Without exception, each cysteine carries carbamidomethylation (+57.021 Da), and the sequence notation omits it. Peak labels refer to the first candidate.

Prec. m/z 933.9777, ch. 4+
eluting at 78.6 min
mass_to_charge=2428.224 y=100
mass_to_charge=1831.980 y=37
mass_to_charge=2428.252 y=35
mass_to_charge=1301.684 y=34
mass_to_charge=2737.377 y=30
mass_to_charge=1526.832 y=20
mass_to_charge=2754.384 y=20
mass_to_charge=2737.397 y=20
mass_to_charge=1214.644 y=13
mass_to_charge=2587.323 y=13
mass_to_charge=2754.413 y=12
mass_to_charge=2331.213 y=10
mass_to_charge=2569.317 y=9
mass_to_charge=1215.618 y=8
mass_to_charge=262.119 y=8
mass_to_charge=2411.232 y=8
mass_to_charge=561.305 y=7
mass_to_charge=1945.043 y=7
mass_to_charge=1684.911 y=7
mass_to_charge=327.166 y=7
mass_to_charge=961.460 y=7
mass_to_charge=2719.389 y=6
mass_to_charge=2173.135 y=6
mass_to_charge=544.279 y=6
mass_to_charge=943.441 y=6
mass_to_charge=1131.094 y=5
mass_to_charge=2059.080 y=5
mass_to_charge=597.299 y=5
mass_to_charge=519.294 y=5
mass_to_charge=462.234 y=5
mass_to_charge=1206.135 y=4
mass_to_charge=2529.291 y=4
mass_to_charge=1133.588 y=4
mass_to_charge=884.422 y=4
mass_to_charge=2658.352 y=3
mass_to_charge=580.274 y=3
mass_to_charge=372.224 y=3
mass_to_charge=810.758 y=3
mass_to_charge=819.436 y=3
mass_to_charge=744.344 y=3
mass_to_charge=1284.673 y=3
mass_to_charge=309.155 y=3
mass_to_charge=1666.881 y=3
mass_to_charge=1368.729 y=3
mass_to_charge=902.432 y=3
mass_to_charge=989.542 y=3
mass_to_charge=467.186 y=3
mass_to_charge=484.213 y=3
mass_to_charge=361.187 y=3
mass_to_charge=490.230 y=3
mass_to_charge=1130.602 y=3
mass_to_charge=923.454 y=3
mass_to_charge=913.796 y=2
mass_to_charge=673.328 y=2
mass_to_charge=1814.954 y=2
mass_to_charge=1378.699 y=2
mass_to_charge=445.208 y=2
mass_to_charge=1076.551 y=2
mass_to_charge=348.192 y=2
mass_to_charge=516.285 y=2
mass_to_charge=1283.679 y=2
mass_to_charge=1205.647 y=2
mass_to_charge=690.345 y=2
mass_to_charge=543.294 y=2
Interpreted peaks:
  372.22 y4
  519.29 y5 +F
  819.44 y8 +SNV
  989.54 y10 +GL
  1133.59 y12 +GS
  1301.68 y14 +PA
  1526.83 y16 +PK
  543.29 y17+++ +T
  1684.91 y18 +G
  1831.98 y19 +F
  1945.04 y20 +I
  2059.08 y21 +N
  2173.14 y22 +N
  1130.60 y23++ +S
  2331.21 y24 +A
  2428.25 y25 +P
  1214.64 y25++
  2754.41 y29
  348.19 b3 +SIF
  462.23 b4 +N
  561.31 b5 +V
  690.35 b6 +E
  2529.29 b25
  1283.68 y14-H2O
  1284.67 y14-NH3
  1666.88 y18-H2O
  1814.95 y19-NH3
  2411.23 y25-NH3
  1205.65 y25-H2O++
  1206.14 y25-NH3++
  2569.32 y27-NH3
  2737.40 y29-NH3
  1368.73 y29-H2O++
  445.21 b4-NH3
  544.28 b5-NH3
  673.33 b6-NH3
  961.46 b9-H2O
  262.12 internal FN
  327.17 internal TPAG
  361.19 internal FNV
  484.21 internal PASNN
  490.23 internal FNVE
  597.30 internal PASNNI
  1131.09 y23++ isotope
Suggested sequence: SIFNVESTTPAGTPASNNIFGTPKPAGSGLSNVFGAPK
Confidence: 99%
Modifications: none; Theoretical neutral mass: 3731.8795 Da; Intensity explained: 60%; Bond coverage: 22 of 37; Protein's organism: Sordaria macrospora

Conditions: Sample origin: Sordaria macrospora. Sample details: strain: R19027 (wild type); genotype: wild type; genome: PRJNA391581; material: mycelium; time: 7 days; medium: BMM liquid medium; method: trypsin digestion, pH 8. Digestion was done with trypsin.